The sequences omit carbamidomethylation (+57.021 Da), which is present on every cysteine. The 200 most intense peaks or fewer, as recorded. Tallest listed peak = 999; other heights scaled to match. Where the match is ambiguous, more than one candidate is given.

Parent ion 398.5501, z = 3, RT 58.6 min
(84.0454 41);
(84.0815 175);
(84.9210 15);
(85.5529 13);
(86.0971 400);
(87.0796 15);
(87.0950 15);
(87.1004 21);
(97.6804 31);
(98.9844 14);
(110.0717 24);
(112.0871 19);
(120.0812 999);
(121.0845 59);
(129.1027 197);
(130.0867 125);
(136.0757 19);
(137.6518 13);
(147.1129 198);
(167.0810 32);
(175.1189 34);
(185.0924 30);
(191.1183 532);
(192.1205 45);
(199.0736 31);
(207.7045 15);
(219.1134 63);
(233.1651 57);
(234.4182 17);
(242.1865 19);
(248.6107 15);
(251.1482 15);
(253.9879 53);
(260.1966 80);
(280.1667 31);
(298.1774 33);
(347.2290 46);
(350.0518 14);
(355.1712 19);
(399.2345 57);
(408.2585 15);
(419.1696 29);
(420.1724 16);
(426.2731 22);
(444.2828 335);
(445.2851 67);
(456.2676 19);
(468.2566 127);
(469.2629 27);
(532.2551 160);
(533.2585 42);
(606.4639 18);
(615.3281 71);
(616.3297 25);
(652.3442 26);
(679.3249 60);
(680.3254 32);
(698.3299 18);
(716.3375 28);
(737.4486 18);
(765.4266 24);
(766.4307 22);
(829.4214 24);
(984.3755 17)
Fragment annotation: 147.1129 -> y1 +K, 260.1966 -> y2 +L, 347.2290 -> y3 +S, 444.2828 -> y4 +P, 219.1134 -> b2 +AF, 129.1027 -> y1-18, 130.0867 -> y1-17, 242.1865 -> y2-18, 426.2731 -> y4-18, 191.1183 -> a2, 167.0810 -> int(PS-18), 185.0924 -> int(PS), 280.1667 -> int(PSL-18), 298.1774 -> int(PSL), 419.1696 -> int(M(ox)RD), 532.2551 -> int(IM(ox)RD), 84.0815 -> imm. K-17, 86.0971 -> imm. L/I, 112.0871 -> imm. R-17, 120.0812 -> imm. F, 87.1004 -> imm. L/I+i, 121.0845 -> imm. F+i, 192.1205 -> a2+i, 420.1724 -> int(M(ox)RD)+i, 445.2851 -> y4+i, 533.2585 -> int(IM(ox)RD)+i
Interpretation: AFIM(ox)RDPSLK [0.99]
Modifications: oxidation on M4
Matched intensity: 77%
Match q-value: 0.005
From protein: Uncharacterized protein (LtaPh_2409100, A0A640KI98)
Organism: Leishmania tarentolae
Neutral mass: 1192.628 Da
Residues the ladder does not order: A1-F2, I3-D6

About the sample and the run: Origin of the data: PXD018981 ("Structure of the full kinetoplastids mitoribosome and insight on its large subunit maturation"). The study's record names Leishmania tarentolae and Trypanosoma cruzi cruzi. Protease: trypsin. What were the spectra measured on? Q Exactive.